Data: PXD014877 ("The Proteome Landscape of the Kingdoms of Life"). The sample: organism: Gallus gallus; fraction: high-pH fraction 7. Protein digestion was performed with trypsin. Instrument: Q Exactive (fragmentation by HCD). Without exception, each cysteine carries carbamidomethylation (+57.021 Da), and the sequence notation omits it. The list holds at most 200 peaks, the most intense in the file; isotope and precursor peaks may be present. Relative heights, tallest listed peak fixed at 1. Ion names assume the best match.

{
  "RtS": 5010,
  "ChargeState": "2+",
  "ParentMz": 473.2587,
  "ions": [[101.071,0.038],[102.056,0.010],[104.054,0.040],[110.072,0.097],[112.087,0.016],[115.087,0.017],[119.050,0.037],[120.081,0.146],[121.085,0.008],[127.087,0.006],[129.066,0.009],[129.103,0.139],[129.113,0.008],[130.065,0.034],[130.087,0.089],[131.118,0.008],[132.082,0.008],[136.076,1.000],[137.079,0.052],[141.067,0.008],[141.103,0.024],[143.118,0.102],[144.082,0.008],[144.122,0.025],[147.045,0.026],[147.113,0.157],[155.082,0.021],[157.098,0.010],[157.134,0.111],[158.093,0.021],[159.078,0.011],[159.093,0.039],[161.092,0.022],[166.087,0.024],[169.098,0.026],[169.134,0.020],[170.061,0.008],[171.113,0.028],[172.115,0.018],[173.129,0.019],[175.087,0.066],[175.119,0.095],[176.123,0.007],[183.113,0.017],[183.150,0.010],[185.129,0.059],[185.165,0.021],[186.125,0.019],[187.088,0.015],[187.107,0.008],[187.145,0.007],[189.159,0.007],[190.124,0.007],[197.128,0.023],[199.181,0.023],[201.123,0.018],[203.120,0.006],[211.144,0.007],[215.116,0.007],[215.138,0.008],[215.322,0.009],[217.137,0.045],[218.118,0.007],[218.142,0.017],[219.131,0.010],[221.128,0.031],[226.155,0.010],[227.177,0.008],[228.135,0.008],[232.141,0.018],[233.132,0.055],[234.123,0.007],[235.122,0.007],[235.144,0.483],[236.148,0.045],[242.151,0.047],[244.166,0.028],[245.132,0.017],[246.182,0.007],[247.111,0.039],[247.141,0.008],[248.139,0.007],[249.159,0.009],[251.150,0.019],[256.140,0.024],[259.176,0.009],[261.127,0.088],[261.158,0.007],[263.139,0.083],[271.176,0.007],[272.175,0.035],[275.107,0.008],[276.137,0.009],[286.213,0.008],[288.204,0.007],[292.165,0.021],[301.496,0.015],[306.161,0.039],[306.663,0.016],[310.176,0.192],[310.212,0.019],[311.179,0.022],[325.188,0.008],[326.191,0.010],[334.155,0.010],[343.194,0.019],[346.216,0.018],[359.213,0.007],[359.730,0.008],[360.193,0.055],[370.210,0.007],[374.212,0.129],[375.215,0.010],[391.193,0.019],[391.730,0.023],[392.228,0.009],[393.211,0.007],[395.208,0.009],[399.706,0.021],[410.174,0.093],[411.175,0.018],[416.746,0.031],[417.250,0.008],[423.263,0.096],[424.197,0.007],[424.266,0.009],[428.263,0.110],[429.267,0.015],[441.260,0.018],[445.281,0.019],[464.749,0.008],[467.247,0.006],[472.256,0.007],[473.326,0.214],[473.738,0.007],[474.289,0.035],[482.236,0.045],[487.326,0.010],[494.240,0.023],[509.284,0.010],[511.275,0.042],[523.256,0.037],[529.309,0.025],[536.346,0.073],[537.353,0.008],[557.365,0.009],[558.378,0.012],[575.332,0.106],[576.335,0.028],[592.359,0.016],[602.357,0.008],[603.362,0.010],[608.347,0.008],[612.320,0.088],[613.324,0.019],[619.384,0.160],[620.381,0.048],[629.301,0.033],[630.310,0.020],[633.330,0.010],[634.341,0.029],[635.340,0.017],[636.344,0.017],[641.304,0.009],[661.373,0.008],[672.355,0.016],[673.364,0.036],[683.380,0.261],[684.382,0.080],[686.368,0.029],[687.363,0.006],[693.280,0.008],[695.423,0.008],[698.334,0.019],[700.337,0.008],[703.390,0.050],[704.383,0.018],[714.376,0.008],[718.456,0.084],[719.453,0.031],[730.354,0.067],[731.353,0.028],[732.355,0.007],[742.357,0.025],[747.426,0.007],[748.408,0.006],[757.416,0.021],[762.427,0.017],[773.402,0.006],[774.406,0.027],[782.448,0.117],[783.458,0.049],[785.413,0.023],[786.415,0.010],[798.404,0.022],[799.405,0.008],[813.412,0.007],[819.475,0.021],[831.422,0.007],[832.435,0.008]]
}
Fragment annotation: 147.11 [y1]; 310.18 [y2]; 423.26 [y3]; 536.35 [y4]; 683.38 [y5]; 782.45 [y6]; 391.73 [y6²⁺]; 263.14 [b2]; 410.17 [b3]; 523.26 [b4]; 636.34 [b5]; 129.10 [y1-H2O]; 130.09 [y1-NH3]; 292.17 [y2-H2O]; 619.38 [y5-CH4SO]; 718.46 [y6-CH4SO]; 359.73 [y6-CH4SO²⁺]; 245.13 [b2-H2O]; 235.14 [a2]; 608.35 [a5]; 441.26 [prec-CH4SO²⁺]; 464.75 [prec-NH3²⁺]; 199.18 [int II-CO]; 227.18 [int II]; 233.13 [int M(+15.99)I-CO]; 247.11 [int VM(+15.99)]; 261.13 [int M(+15.99)I]; 360.19 [int VM(+15.99)I]; 374.21 [int M(+15.99)II]; 104.05 [Imm-M]; 136.08 [Imm-Y]; 137.08 [Imm-Y iso1]; 236.15 [a2 iso1]; 311.18 [y2 iso1]; 375.22 [int M(+15.99)II iso1]; 392.23 [y6²⁺ iso1]; 411.18 [b3 iso1]; 424.27 [y3 iso1]; 537.35 [y4 iso1]; 684.38 [y5 iso1]; 719.45 [y6-CH4SO iso1]; 783.46 [y6 iso1]
Leading candidate: YVM(+15.99)IIYK
Confidence: 0.99
PTMs: oxidation on M3; Formula: C46H72N8O11S; Explained intensity: 52%; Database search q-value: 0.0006; Species: Gallus gallus; Measured neutral mass: 944.503 Da; Order not shown by the fragments: none